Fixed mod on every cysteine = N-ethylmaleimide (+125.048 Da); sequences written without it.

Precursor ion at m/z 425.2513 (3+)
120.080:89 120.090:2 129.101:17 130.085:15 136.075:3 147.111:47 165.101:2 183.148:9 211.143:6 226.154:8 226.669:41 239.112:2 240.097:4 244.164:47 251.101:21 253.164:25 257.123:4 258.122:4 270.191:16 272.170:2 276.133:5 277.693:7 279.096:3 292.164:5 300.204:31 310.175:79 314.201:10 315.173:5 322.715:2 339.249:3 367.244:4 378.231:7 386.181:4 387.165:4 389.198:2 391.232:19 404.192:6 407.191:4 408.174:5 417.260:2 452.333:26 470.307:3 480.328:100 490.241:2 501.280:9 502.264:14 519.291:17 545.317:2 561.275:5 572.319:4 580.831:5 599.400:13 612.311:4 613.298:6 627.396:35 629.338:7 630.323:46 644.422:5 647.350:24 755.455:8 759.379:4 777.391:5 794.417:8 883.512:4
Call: LRPLFQQFPK (very high, 99%)
Modifications: none | Calculated mass: 1272.7343 Da | Precursor error: -1.7 ppm | Matched intensity: 71% | Residues the ladder does not order: none
Annotated peaks: 120.080 -> immonium F; 129.101 -> y1-18; 130.085 -> y1-17; 147.111 -> y1; 183.148 -> internal PL-28; 211.143 -> internal PL; 226.154 -> y2-18; 244.164 -> y2; 253.164 -> b2-17; 257.123 -> internal QQ; 270.191 -> b2; 276.133 -> internal FQ; 314.201 -> b5^2+; 339.249 -> a3; 367.244 -> b3; 378.231 -> b6^2+; 389.198 -> y6-17^2+; 391.232 -> y3; 404.192 -> internal FQQ; 452.333 -> a4; 480.328 -> b4; 501.280 -> y4-18; 502.264 -> y4-17; 519.291 -> y4; 572.319 -> y9-17^2+; 580.831 -> y9^2+; 599.400 -> a5; 627.396 -> b5; 630.323 -> y5-17; 647.350 -> y5; 755.455 -> b6; 777.391 -> y6-17; 794.417 -> y6; 883.512 -> b7

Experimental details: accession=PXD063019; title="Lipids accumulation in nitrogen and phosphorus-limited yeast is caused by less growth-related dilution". The study covers Yarrowia lipolytica and Rhodotorula toruloides. Experimental condition: strain: IFO0880; material: cells; method: label-free data-dependent acquisition, Orbitrap Fusion Lumos. enzyme=trypsin. How were the ions fragmented? By HCD.